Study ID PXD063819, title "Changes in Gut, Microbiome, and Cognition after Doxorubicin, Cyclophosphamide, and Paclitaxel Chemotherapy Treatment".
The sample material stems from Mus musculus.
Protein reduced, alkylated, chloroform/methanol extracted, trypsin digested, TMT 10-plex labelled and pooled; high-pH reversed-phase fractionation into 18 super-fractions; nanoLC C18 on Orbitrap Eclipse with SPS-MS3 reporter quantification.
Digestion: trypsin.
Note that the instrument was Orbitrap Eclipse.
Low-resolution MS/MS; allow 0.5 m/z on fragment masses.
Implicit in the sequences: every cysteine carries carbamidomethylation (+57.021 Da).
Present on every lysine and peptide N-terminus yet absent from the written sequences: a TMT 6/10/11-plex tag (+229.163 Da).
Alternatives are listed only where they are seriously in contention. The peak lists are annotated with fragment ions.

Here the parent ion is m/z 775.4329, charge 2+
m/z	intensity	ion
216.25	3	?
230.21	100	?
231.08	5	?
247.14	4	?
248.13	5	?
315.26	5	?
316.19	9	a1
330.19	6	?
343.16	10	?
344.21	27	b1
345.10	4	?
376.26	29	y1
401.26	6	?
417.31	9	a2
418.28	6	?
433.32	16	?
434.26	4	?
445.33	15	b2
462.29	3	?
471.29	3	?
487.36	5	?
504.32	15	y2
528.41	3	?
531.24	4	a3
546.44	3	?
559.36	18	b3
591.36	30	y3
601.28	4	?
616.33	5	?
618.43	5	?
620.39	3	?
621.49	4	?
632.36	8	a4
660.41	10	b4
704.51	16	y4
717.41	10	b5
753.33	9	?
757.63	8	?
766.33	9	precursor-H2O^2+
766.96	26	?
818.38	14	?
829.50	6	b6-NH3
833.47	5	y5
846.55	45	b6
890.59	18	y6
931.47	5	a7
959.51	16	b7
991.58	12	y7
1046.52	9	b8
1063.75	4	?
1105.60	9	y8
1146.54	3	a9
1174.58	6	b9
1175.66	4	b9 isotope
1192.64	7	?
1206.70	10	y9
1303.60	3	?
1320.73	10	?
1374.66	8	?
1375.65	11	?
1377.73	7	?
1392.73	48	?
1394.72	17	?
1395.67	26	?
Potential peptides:
* NTNTGEISQK (firm)
Elemental formula: C59[13C]8H114N16[15N]2O23
Mass error: -0.1 ppm
Explained intensity: 47%
Measured neutral mass: 1548.851 Da
Termini: one end was not made by the enzyme
Stretches of unproven order: none